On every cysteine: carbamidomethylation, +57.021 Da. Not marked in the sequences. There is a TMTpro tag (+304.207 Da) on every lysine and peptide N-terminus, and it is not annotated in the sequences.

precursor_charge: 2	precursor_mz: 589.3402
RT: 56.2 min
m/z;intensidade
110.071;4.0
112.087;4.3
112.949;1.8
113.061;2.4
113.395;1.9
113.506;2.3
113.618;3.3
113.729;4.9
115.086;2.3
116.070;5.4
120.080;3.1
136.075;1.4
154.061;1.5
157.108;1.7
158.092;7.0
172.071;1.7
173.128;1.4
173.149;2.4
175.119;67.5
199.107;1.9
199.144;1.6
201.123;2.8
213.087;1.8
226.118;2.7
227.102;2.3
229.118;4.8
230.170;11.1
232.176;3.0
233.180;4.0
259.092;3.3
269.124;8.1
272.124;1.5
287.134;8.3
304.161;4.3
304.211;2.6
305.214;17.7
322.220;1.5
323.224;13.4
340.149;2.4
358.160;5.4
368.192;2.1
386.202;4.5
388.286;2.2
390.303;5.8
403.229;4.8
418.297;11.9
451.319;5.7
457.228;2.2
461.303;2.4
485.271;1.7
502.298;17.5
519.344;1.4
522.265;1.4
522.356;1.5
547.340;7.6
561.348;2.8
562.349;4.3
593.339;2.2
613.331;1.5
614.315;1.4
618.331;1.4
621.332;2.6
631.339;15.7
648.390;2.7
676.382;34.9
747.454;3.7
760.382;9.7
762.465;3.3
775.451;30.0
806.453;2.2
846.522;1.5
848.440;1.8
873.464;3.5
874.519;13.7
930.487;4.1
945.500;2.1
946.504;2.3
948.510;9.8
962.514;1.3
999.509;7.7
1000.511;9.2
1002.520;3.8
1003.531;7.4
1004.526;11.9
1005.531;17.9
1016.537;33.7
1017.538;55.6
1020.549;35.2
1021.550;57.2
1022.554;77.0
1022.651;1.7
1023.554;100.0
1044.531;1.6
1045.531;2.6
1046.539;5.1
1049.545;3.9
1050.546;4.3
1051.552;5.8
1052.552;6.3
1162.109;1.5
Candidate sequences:
#1 IEEVVER [fair, 70%]
#2 LEEVVER [speculative, 25%]
Mass alone cannot separate the I and L versions.
Neutral mass: 1176.666 Da
Ions assigned for the leading candidate: 112.087: imm(R-NH3), 157.108: y1-H2O+, 158.092: y1-NH3+, 175.119: y1+, 287.134: y2-NH3+, 304.161: y2+, 305.214: whole tag, 340.149: int. EEV-H2O, 358.160: int. EEV, 386.202: y3-NH3+, 390.303: a1+, 403.229: y3+, 418.297: b1+, 457.228: int. EEVV, 485.271: y4-NH3+, 502.298: y4+, 519.344: a2+, 547.340: b2+, 613.331: y5-H2O+, 614.315: y5-NH3+, 631.339: y5+, 648.390: a3+, 676.382: b3+, 747.454: a4+, 760.382: y6+, 775.451: b4+, 846.522: a5+, 874.519: b5+

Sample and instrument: Sample from Homo sapiens. Digestion was done with trypsin. Data were collected with HCD fragmentation on Orbitrap Exploris 480.